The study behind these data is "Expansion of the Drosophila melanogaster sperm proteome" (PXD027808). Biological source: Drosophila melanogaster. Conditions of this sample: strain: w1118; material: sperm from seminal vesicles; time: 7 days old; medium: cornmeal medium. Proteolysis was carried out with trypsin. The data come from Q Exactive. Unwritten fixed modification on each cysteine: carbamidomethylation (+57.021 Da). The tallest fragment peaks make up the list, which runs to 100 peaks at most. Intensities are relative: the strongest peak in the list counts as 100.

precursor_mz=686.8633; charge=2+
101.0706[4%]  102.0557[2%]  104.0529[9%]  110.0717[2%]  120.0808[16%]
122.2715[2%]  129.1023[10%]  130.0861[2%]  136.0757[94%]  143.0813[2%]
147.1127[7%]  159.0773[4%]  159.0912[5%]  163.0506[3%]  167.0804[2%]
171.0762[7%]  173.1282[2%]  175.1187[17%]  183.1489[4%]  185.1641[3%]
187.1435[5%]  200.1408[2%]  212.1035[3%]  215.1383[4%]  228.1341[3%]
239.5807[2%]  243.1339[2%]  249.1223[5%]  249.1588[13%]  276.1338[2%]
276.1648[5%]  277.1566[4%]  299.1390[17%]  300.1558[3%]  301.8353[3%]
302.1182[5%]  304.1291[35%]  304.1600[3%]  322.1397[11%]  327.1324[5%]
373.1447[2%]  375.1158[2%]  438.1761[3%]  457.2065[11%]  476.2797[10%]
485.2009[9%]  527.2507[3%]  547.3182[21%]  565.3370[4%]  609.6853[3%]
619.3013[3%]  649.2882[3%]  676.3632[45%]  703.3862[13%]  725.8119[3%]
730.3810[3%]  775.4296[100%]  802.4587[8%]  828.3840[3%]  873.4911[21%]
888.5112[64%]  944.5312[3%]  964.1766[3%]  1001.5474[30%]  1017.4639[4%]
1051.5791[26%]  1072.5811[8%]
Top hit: ASYYIVEASLTR, 90%
PTMs: none
Calculated monoisotopic mass: 1371.7034 Da
Precursor mass error: +6.3 ppm
Bond coverage: 9 of 11
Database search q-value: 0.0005
Observed mass: 1371.712 Da
Residues whose order the peaks leave open: A1-S2, S9-L10
Matched peaks:
- 175.1187: y1
- 276.1648: y2
- 476.2797: y4
- 547.3182: y5
- 676.3632: y6
- 775.4296: y7
- 888.5112: y8
- 1051.5791: y9
- 159.0773: b2
- 322.1397: b3
- 485.2009: b4
- 304.1291: b3-H2O
- 457.2065: a4
- 187.1435: int. LT-CO
- 215.1383: int. LT
- 249.1588: int. YI-CO
- 277.1566: int. YI
- 299.1390: int. YY-CO
- 300.1558: int. VEA
- 327.1324: int. YY
- 527.2507: int. SYYI
- 102.0557: imm(E)
- 136.0757: imm(Y)